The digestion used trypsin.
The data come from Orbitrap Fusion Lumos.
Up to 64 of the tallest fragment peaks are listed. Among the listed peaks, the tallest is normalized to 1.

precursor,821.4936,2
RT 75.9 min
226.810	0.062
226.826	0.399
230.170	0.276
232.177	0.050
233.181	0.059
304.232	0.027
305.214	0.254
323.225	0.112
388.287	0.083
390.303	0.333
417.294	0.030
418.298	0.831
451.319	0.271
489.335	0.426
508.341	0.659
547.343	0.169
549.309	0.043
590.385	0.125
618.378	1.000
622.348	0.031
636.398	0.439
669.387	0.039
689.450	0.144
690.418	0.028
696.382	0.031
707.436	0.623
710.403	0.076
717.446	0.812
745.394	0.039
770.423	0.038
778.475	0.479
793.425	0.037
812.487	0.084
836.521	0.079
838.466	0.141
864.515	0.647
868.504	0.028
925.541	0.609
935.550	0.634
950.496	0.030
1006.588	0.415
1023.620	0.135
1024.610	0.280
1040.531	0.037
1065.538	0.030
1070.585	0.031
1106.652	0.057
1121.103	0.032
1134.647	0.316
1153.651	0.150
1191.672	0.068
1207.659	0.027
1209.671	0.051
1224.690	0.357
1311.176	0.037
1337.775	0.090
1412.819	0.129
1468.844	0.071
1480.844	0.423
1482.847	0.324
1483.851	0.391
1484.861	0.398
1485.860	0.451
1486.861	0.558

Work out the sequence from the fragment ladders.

The precursor has m/z 821.4936 and charge 2+, which gives a neutral mass of 1640.973 Da.

In the y series, reading runs from the C-terminus and begins at water plus a proton (19.018):
y1 451.319: +432.301 = K(+304.21)
y2 508.341: +57.022 = G
y3 636.398: +128.057 = Q
y4 707.436: +71.038 = A
y5 778.475: +71.039 = A
y6 925.541: +147.066 = F
y7 1024.610: +99.069 = V
y8 1153.651: +129.041 = E
y9 1224.690: +71.039 = A
Remaining mass between the last y ion and MH+: 417.29 = L/I with the terminal +304.21

b series read N-terminus first; origin at a proton (1.007):
b1 418.298: +417.291 = L/I with the terminal +304.21
b2 489.335: +71.037 = A
b3 618.378: +129.043 = E
b4 717.446: +99.068 = V
b5 864.515: +147.069 = F
b6 935.550: +71.035 = A
b7 1006.588: +71.038 = A
b8 1134.647: +128.059 = Q
b9 1191.672: +57.025 = G
(MH+ - H2O) less the final b ion: 432.30 = K(+304.21)

[TMTpro]-LAEVFAAQGK[TMTpro], calculated mass 1640.975 Da, is the peptide that was matched. The masses do not tell L from I, so that choice is not read from the ladders.

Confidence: 99%
Annotated peaks: 618.378 [b3], 418.298 [b1], 717.446 [b4], 508.341 [y2], 864.515 [b5], 935.550 [b6], 707.436 [y4], 925.541 [y6], 778.475 [y5], 636.398 [y3], 489.335 [b2], 1006.588 [b7], 1224.690 [y9], 390.303 [a1], 1134.647 [b8], 1024.610 [y7], 451.319 [y1], 305.214 [tag ion], 1153.651 [y8], 689.450 [a4], 590.385 [a3], 812.487 [precursor-H2O 2+], 836.521 [a5], 1191.672 [b9], 1106.652 [a8], 1207.659 [y9-NH3]